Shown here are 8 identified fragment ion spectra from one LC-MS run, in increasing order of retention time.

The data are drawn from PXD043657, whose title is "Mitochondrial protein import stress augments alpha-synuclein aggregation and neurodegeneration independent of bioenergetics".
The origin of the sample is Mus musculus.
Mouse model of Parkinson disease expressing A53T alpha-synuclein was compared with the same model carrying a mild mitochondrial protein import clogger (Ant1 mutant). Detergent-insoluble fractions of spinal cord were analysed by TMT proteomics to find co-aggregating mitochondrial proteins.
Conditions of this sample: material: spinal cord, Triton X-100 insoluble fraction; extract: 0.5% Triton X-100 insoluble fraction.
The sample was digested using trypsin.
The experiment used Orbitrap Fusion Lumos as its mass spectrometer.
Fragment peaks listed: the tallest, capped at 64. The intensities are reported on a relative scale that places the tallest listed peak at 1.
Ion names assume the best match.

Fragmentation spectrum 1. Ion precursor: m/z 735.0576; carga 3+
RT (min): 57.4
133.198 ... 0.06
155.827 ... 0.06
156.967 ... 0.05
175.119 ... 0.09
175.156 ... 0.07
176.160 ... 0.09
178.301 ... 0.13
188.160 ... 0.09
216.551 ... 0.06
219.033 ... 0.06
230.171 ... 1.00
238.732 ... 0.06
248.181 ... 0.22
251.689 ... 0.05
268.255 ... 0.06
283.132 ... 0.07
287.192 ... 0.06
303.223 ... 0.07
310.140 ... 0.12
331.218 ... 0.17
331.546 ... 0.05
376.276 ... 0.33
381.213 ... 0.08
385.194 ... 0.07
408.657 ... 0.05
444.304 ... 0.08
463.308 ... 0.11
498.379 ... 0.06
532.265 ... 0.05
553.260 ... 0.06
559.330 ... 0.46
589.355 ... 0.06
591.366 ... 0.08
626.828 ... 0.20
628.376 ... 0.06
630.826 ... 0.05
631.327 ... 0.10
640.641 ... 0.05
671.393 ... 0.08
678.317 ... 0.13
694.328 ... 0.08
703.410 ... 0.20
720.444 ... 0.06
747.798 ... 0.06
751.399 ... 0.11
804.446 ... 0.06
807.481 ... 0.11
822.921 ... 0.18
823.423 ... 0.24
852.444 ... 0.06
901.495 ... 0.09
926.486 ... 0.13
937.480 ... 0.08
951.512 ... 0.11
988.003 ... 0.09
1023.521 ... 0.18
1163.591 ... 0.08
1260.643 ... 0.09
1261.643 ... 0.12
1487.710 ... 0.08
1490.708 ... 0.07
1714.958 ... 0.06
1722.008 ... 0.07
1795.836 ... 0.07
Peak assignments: y1 +K(+229.16) = 376.276, y2 +S = 463.308, y3 +Q = 591.366, y4 +C(+57.02) = 751.399, y5 +T = 852.444, y6 +V = 951.512, y8 +PD = 1163.591, y9 +P = 1260.643, y9 2+ = 630.826, y13 2+ = 822.921, b1 +(+229.16)-T = 331.218, b2 +L = 444.304, b3 +D = 559.330, b10 2+ = 626.828, b7-NH3 = 926.486, a1 = 303.223, internal-PPD = 310.140, internal-GGNR = 385.194, intact tag = 230.171, y13 2+ isotope = 823.423, y9 isotope = 1261.643
Candidates:
1. (+229.16)-TLDGGNRPPDVTC(+57.02)QSK(+229.16) 99%
Bonds covered: 11 of 15; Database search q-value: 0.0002; Protein's organism: Mus musculus; Residues the ladder does not order: G4-R7, P9-D10

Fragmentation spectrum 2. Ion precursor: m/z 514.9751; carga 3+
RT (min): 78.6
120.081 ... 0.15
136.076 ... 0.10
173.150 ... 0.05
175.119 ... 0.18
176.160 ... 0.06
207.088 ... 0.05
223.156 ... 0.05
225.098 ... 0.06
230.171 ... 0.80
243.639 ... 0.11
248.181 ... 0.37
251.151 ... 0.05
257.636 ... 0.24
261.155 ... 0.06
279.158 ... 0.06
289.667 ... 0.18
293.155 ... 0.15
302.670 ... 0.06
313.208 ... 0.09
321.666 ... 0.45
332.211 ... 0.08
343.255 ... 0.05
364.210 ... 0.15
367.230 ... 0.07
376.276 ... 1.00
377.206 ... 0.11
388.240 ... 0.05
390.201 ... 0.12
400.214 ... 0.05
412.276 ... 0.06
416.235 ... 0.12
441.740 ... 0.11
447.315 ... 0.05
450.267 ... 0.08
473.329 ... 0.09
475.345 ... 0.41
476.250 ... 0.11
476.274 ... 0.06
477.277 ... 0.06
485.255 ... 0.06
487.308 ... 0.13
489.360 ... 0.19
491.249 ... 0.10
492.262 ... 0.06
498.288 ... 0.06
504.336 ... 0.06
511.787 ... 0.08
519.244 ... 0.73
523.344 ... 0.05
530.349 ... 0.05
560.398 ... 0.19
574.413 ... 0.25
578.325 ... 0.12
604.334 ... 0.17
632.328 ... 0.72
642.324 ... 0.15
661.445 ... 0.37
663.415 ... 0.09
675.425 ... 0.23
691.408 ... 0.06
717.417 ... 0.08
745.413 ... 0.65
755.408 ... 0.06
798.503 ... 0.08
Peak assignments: y1 +K(+229.16) = 376.276, y2 +V = 475.345, y3 +V = 574.413, y4 +S = 661.445, y5 +H = 798.503, b1 +(+229.16)-C(+57.02) = 390.201, b2 +E = 519.244, b3 +I = 632.328, b4 +L = 745.413, b5 2+ +H = 441.740, b6 2+ +S = 485.255, b6-H2O 2+ = 476.250, a2 = 491.249, a3 = 604.334, a4 = 717.417, internal-HS-H2O = 207.088, internal-LH-CO = 223.156, internal-HS = 225.098, internal-LH = 251.151, intact tag = 230.171
Candidates:
1. (+229.16)-C(+57.02)EILHSVVK(+229.16) 99%
Bonds covered: 8 of 8; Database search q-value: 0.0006; Protein's organism: Mus musculus; Residues the ladder does not order: none

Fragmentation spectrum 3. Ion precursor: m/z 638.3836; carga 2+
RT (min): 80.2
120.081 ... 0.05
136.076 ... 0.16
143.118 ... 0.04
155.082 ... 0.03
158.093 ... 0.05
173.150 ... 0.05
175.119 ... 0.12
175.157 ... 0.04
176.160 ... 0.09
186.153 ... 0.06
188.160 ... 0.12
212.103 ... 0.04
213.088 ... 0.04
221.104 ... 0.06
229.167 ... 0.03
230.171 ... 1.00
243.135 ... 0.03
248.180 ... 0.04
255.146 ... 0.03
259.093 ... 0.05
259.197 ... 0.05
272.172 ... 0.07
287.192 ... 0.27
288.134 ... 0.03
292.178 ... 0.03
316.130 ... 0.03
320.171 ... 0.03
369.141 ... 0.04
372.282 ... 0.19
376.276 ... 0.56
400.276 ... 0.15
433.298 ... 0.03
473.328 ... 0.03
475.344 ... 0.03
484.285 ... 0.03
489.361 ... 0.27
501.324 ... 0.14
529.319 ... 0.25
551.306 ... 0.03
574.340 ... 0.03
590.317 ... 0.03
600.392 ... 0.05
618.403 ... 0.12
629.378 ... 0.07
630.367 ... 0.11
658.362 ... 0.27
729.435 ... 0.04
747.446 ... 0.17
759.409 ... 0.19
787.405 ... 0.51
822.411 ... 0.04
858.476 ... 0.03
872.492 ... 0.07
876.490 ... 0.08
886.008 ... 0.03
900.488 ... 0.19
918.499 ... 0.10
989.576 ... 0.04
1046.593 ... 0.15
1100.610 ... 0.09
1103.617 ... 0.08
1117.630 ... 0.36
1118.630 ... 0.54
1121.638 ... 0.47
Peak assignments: y1 +K(+229.16) = 376.276, y2 +L = 489.361, y3 +E = 618.403, y4 +E = 747.446, y5 +E = 876.490, y6 +L = 989.576, b1 +(+229.16)-G = 287.192, b2 +L = 400.276, b3 +E = 529.319, b4 +E = 658.362, b5 +E = 787.405, b6 +L = 900.488, y3-H2O = 600.392, y4-H2O = 729.435, y5-H2O = 858.476, a1 = 259.197, a2 = 372.282, a3 = 501.324, a4 = 630.367, a5 = 759.409, a6 = 872.492, prec-H2O 2+ = 629.378, internal-LE = 243.135, internal-EE = 259.093, intact tag = 230.171
Candidates:
1. (+229.16)-GLEEELK(+229.16) 98%
Bonds covered: 6 of 6; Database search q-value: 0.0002; Residues the ladder does not order: none

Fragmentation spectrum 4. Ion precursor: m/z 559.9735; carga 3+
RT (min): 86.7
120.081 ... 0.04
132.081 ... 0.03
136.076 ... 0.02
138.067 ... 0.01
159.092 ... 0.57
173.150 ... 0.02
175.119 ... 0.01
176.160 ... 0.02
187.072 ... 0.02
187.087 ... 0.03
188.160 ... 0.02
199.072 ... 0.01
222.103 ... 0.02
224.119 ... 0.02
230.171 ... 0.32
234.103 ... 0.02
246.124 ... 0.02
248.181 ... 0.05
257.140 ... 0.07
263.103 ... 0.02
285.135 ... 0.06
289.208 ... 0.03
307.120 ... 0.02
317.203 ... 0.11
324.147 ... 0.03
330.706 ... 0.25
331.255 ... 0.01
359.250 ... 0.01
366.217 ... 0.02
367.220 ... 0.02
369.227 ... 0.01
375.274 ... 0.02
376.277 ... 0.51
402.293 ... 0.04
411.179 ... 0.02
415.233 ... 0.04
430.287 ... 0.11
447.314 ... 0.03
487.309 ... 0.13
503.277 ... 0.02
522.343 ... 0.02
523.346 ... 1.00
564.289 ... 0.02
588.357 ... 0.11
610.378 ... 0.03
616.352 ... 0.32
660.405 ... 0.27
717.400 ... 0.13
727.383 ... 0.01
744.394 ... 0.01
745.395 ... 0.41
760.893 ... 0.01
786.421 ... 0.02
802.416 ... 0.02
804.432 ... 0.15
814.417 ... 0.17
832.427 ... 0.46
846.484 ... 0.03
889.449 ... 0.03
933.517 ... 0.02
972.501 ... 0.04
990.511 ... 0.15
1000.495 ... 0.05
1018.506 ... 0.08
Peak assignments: y1 +K(+229.16) = 376.277, y2 +F = 523.346, y3 +H = 660.405, y3 2+ = 330.706, y4 +W = 846.484, y5 +S = 933.517, b1 +(+229.16)-S = 317.203, b2 +L = 430.287, b3 +G = 487.309, b4 +E = 616.352, b5 +E = 745.395, b6 +S = 832.427, b7 +W = 1018.506, y1-NH3 = 359.250, y4-NH3 2+ = 415.233, b5-H2O = 727.383, b6-H2O = 814.417, b7-H2O = 1000.495, a1 = 289.208, a2 = 402.293, a4 = 588.357, a5 = 717.400, a6 = 804.432, a7 = 990.511, internal-GE = 187.072, internal-HF-CO = 257.140, internal-HF = 285.135, internal-WH = 324.147, internal-SWH = 411.179, immonium F = 120.081, immonium W = 159.092, intact tag = 230.171
Candidates:
1. (+229.16)-SLGEESWHFK(+229.16) 99%
Bonds covered: 9 of 9; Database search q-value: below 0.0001; Protein's organism: Mus musculus; Residues the ladder does not order: none

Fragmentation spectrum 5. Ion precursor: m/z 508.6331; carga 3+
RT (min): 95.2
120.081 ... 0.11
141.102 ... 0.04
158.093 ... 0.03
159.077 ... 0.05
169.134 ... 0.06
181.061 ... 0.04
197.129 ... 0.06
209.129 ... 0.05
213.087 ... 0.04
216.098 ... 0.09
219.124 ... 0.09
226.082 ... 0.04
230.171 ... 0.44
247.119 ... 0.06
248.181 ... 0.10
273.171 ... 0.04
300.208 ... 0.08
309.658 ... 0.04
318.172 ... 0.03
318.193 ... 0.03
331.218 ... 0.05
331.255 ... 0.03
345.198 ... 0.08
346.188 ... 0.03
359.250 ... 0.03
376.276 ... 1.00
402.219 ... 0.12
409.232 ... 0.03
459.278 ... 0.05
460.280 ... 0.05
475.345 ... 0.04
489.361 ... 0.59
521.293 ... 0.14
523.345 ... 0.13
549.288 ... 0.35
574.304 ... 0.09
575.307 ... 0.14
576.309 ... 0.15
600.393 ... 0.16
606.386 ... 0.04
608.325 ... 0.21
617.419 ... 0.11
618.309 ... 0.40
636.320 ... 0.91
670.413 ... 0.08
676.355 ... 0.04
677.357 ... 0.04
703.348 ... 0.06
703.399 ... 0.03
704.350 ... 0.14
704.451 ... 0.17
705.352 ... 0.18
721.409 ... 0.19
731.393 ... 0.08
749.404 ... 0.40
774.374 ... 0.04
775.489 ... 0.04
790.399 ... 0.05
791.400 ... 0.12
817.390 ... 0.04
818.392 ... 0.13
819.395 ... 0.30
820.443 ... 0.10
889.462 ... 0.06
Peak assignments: y1 +K(+229.16) = 376.276, y2 +L = 489.361, y3 +Q = 617.419, y4 +S = 704.451, y5 +A = 775.489, b1 +(+229.16)-D = 345.198, b2 +G = 402.219, b3 +F = 549.288, b4 +S = 636.320, b5 +L = 749.404, b6 +A = 820.443, y1-NH3 = 359.250, y3-NH3 = 600.393, b4-H2O = 618.309, b5-H2O = 731.393, b7-H2O = 889.462, a3 = 521.293, a4 = 608.325, a5 = 721.409, internal-AS = 159.077, internal-SQ = 216.098, immonium F = 120.081, intact tag = 230.171
Candidates:
1. (+229.16)-DGFSLASQLK(+229.16) 99%
Bonds covered: 9 of 9; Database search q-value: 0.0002; Protein's organism: Mus musculus; Residues the ladder does not order: none

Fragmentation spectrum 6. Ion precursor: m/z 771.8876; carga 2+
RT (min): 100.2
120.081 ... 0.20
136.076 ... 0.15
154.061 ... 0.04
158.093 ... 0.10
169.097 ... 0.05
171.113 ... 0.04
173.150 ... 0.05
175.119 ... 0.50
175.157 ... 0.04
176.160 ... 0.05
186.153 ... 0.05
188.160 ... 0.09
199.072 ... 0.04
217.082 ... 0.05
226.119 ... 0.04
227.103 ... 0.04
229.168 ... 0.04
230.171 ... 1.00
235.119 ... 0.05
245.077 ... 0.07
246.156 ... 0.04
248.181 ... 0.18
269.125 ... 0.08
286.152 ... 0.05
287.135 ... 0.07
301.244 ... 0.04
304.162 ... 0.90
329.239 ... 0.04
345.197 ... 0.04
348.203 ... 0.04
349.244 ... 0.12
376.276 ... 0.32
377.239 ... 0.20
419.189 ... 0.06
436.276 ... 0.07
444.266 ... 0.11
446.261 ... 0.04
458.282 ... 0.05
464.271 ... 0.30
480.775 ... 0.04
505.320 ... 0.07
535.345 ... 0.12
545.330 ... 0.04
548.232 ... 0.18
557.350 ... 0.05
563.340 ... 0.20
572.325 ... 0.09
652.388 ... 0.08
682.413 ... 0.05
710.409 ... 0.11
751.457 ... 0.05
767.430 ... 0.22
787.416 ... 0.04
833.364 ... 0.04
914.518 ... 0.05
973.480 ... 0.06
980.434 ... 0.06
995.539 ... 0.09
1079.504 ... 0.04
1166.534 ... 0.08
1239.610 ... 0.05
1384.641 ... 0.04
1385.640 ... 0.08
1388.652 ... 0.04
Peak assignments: y1 +R = 175.119, y2 +E = 304.162, y3 +D = 419.189, y4 +E = 548.232, y7 +GID = 833.364, y8 +F = 980.434, y9 +V = 1079.504, y10 +S = 1166.534, b1 +(+229.16)-F = 377.239, b2 +S = 464.271, b3 +V = 563.340, b4 +F = 710.409, b5 +G = 767.430, b7 +ID = 995.539, b9 +ED = 1239.610, y1-NH3 = 158.093, y2-H2O = 286.152, y2-NH3 = 287.135, b2-H2O = 446.261, b3-H2O = 545.330, a1 = 349.244, a2 = 436.276, a3 = 535.345, a4 = 682.413, internal-GI = 171.113, internal-DE-CO = 217.082, internal-DE = 245.077, immonium F = 120.081, intact tag = 230.171
Candidates:
1. (+229.16)-FSVFGIDEDER 99%
Bonds covered: 9 of 10; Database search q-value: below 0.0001; Protein's organism: Mus musculus; Residues the ladder does not order: I6-D7

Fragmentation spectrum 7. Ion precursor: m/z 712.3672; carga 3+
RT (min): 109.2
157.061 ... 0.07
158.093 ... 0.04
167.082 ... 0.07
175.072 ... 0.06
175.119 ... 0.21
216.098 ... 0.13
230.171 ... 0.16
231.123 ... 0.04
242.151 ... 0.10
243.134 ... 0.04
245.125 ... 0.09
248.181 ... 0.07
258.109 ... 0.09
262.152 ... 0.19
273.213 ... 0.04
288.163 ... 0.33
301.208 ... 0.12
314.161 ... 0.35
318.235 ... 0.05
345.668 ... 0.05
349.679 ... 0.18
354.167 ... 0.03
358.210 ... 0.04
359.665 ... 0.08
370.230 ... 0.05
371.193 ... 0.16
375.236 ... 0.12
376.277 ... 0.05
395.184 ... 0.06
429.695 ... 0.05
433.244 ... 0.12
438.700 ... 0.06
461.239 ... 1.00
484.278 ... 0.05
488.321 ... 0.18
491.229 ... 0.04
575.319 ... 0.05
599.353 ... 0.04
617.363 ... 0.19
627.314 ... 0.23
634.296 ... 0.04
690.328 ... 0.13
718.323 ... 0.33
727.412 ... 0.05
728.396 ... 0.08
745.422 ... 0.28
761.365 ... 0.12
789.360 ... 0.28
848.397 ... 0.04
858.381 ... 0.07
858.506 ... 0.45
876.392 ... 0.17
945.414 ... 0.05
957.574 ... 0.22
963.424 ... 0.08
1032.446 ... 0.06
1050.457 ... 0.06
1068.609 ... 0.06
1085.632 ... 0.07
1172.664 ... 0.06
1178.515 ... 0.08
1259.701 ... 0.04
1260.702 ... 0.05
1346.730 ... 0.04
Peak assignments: y1 +R = 175.119, y2 +S = 262.152, y3 +L = 375.236, y4 +L = 488.321, y5 +E = 617.363, y6 +Q = 745.422, y7 +L = 858.506, y8 +V = 957.574, y9 +Q = 1085.632, y10 +S = 1172.664, y11 +S = 1259.701, y12 +S = 1346.730, b1 +(+229.16)-A = 301.208, b2 +C(+57.02) = 461.239, b4 +PC(+57.02) = 718.323, b5 +A = 789.360, b6 +S = 876.392, b7 +S = 963.424, b8 +S = 1050.457, b9 +Q = 1178.515, y1-NH3 = 158.093, y2-NH3 = 245.125, y3-NH3 = 358.210, y5-H2O = 599.353, y6-H2O = 727.412, y6-NH3 = 728.396, y9-NH3 = 1068.609, b6-H2O = 858.381, b7-H2O = 945.414, b8-H2O = 1032.446, a1 = 273.213, a2 = 433.244, a4 = 690.328, a5 = 761.365, a6 = 848.397, internal-SS-H2O = 157.061, internal-SS = 175.072, internal-SQ = 216.098, internal-LQ = 242.151, internal-EL = 243.134, internal-QE = 258.109, internal-LQE = 371.193, internal-LQEL = 484.278, intact tag = 230.171, y11 isotope = 1260.702
Candidates:
1. (+229.16)-AC(+57.02)PC(+57.02)ASSSQVLQELLSR 99%
Bonds covered: 15 of 16; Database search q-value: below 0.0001; Protein's organism: Mus musculus; Residues the ladder does not order: P3-C4

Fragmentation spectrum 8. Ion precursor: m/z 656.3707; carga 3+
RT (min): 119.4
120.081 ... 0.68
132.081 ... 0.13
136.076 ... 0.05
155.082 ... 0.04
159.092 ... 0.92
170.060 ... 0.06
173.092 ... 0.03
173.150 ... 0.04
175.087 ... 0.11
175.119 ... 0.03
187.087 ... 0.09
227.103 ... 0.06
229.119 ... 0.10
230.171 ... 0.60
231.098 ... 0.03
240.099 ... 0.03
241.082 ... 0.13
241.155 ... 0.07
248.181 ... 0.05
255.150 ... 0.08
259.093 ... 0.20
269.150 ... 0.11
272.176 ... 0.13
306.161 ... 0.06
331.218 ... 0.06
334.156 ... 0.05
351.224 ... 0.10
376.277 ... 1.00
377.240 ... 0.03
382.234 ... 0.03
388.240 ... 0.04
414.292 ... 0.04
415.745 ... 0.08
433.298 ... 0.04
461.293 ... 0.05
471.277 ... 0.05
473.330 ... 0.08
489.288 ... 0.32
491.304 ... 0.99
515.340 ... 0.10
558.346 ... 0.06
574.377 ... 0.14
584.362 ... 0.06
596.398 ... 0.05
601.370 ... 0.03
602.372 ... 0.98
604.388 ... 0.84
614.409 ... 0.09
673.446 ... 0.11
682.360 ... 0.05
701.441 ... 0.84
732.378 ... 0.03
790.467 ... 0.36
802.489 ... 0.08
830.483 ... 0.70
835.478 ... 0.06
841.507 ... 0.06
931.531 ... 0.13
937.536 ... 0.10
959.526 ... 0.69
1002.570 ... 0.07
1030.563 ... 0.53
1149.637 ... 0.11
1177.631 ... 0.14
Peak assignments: y1 +K(+229.16) = 376.277, y2 +D = 491.304, y3 +I = 604.388, y4 +W = 790.467, y5 +F = 937.536, b1 +(+229.16)-T = 331.218, b2 +G = 388.240, b3 +T = 489.288, b4 +L = 602.372, b5 +V = 701.441, b6 +E = 830.483, b7 +E = 959.526, b8 +A = 1030.563, b9 +F = 1177.631, b3-H2O = 471.277, b4-H2O = 584.362, a3 = 461.293, a4 = 574.377, a5 = 673.446, a6 = 802.489, a7 = 931.531, a8 = 1002.570, a9 = 1149.637, internal-VE = 229.119, internal-EE-CO = 231.098, internal-EE-H2O = 241.082, internal-EE = 259.093, internal-FW-CO = 306.161, internal-FW = 334.156, immonium F = 120.081, immonium W = 159.092, intact tag = 230.171
Candidates:
1. (+229.16)-TGTLVEEAFWIDK(+229.16) 99%
Bonds covered: 12 of 12; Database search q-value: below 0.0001; Protein's organism: Mus musculus; Residues the ladder does not order: none